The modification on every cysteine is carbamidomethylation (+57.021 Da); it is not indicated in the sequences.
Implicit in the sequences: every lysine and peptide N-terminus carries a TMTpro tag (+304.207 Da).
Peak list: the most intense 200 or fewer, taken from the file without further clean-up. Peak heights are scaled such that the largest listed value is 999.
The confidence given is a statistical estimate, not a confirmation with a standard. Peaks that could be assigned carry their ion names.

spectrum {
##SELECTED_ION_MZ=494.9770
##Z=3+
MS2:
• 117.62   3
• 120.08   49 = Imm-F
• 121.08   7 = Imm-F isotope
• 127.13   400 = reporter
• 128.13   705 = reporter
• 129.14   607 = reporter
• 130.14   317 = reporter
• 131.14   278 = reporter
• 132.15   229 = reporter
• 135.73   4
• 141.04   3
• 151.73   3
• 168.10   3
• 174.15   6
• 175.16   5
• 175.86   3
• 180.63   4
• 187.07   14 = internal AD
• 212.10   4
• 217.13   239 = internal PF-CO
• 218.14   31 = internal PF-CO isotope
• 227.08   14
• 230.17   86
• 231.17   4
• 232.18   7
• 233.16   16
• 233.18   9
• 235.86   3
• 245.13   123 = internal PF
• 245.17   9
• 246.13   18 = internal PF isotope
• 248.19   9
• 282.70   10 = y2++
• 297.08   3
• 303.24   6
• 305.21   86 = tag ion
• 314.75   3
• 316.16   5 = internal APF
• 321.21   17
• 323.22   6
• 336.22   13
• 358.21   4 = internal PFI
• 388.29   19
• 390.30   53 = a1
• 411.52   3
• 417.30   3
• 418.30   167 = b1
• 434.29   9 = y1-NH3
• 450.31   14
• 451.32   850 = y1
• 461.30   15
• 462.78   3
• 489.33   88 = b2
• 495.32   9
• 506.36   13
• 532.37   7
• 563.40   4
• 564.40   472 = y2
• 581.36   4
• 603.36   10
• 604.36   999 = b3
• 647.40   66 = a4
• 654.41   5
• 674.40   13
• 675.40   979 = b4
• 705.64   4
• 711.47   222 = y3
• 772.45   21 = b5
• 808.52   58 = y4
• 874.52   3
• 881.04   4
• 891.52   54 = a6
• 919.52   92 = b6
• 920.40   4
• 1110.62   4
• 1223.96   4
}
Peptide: LADAPFIK
Est. probability: 99%
Modifications: only the fixed ones
Precursor mass error: -0.8 ppm
Matched intensity: 95%
Bonds covered: 7 of 7
Neutral mass: 1481.909 Da

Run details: Enzyme: trypsin. Instrument used: Orbitrap Exploris 480. The software merged each recognised isotope cluster into one peak at charge 1.